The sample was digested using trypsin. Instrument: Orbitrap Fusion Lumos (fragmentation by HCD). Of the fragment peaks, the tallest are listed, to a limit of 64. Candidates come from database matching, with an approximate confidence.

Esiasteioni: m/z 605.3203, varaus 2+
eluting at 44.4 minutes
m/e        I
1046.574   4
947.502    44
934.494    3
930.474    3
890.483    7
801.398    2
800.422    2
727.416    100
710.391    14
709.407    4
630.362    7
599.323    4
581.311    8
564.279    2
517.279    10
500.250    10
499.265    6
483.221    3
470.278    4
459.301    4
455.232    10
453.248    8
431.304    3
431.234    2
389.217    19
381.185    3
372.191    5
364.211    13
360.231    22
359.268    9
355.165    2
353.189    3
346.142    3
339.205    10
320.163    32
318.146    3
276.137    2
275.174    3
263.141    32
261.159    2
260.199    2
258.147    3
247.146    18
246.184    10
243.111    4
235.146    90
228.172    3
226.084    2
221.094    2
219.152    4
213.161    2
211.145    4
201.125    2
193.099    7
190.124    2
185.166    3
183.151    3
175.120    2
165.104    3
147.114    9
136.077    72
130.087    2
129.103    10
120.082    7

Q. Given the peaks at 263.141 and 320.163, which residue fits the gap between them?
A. They sit 57.022 apart, and that matches glycine (G) (residue mass 57.021).

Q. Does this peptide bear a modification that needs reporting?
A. Negative.

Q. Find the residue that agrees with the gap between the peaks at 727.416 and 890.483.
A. gap=163.067; residue=tyrosine (Y); residue mass=163.063

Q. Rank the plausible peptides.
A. YVGYPLQNQK
Estimated probability: 99%
Not ruled out: n/a

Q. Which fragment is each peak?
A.
* 727.42 = y(6)
* 235.15 = a(2)
* 136.08 = imm. Y
* 947.50 = y(8)
* 320.16 = b(3)
* 263.14 = b(2)
* 389.22 = y(3)
* 710.39 = y(6)-NH3
* 364.21 = y(6) 2+
* 339.21 = internal-PLQ
* 517.28 = y(4)
* 500.25 = y(4)-NH3
* 129.10 = y(1)-H2O
* 147.11 = y(1)
* 453.25 = internal-PLQN
* 581.31 = internal-PLQNQ
* 630.36 = y(5)
* 890.48 = y(7)
* 193.10 = internal-GY-CO
* 499.27 = y(4)-H2O
* 372.19 = y(3)-NH3
* 1046.57 = y(9)
* 243.11 = internal-QN
* 211.15 = internal-PL
* 930.47 = y(8)-NH3
* 258.15 = y(2)-NH3
* 183.15 = internal-PL-CO
* 275.17 = y(2)
* 318.15 = internal-GYP
* 130.09 = y(1)-NH3
* 221.09 = internal-GY
* 431.23 = internal-GYPL

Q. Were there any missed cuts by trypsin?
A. Zero.